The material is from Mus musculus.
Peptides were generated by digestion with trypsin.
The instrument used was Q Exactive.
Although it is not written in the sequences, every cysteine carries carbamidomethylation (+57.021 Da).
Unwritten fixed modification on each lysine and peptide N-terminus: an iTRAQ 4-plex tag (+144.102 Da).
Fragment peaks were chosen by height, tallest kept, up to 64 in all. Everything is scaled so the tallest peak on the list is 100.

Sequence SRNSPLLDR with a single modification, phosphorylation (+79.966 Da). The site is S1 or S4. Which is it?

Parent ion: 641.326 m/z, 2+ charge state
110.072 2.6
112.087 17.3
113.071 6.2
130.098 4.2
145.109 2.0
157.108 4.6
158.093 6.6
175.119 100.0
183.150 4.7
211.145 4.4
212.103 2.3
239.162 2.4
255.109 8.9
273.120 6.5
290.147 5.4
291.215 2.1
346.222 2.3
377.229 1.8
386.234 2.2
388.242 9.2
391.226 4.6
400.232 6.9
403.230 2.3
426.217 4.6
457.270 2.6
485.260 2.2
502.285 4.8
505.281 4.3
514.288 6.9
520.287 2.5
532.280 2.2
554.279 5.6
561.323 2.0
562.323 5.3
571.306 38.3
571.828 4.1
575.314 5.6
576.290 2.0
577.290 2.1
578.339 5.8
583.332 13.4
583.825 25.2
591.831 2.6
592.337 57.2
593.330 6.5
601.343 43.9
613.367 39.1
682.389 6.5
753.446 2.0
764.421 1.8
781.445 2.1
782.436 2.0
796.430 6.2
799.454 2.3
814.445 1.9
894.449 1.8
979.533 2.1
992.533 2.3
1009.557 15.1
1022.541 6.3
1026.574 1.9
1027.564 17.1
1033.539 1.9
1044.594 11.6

With the modification on S4 there is a fit to b2 at 388.242 and b3 at 502.285; with it on S1 there is not. Site = S4; peptide = SRNS[Phospho]PLLDR.

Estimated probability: 0.99
Labelled peaks: y1 175.119, y2 290.147, y3 403.230, y5 613.367, b2 388.242, b3 502.285, y1-H2O 157.108, y1-NH3 158.093, y2-NH3 273.120, y6-H3PO4 682.389, y7-H3PO4 796.430, b3-NH3 485.260, b4-H3PO4 571.306, b6-H3PO4 781.445, b6-H3PO4²⁺ 391.226, b8-H3PO4 1009.557, b8-H3PO4²⁺ 505.281, p-H3PO4²⁺ 592.337, int(PL-CO) 183.150, int(PL) 211.145, imm. R-NH3 112.087, intact tag 145.109